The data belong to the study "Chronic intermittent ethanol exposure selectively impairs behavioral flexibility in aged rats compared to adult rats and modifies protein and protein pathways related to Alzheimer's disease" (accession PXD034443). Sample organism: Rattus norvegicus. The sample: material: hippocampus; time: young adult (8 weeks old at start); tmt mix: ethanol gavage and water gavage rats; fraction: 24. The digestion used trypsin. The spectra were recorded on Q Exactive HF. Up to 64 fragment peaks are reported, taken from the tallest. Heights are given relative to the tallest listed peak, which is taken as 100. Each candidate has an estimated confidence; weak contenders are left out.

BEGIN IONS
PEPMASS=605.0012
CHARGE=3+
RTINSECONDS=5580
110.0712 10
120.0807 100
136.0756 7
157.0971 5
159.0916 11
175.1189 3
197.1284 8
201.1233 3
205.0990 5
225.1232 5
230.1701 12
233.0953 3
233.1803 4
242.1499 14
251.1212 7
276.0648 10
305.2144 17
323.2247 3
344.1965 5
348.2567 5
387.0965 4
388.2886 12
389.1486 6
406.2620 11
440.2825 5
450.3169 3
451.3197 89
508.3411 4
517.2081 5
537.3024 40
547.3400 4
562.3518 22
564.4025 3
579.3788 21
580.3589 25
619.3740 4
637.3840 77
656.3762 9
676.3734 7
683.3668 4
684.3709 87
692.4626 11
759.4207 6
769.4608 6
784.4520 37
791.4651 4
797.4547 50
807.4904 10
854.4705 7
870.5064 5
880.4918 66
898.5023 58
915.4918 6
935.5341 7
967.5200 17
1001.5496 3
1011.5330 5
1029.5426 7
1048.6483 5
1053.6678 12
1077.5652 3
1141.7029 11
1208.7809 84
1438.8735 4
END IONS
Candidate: (tmtpro)-TMFLTMFGEK(tmtpro)
Assignment confidence: near certain
Elemental formula: C71[13C]14H135N13[15N]4O21S2 | Calculated monoisotopic mass: 1811.9811 Da | Explained intensity: 66% | Bonds covered: 9 of 9 | Order not shown by the fragments: none
Peaks accounted for:
m/z 120.0807: immonium F
m/z 205.0990: internal-FG
m/z 233.0953: internal-TM
m/z 305.2144: intact tag
m/z 406.2620: b(1)
m/z 451.3197: y(1)
m/z 537.3024: b(2)
m/z 562.3518: y(2)-H2O
m/z 580.3589: y(2)
m/z 619.3740: y(3)-H2O
m/z 637.3840: y(3)
m/z 656.3762: a(3)
m/z 684.3709: b(3)
m/z 769.4608: a(4)
m/z 784.4520: y(4)
m/z 797.4547: b(4)
m/z 870.5064: a(5)
m/z 880.4918: b(5)-H2O
m/z 898.5023: b(5)
m/z 915.4918: y(5)
m/z 1001.5496: a(6)
m/z 1011.5330: b(6)-H2O
m/z 1029.5426: b(6)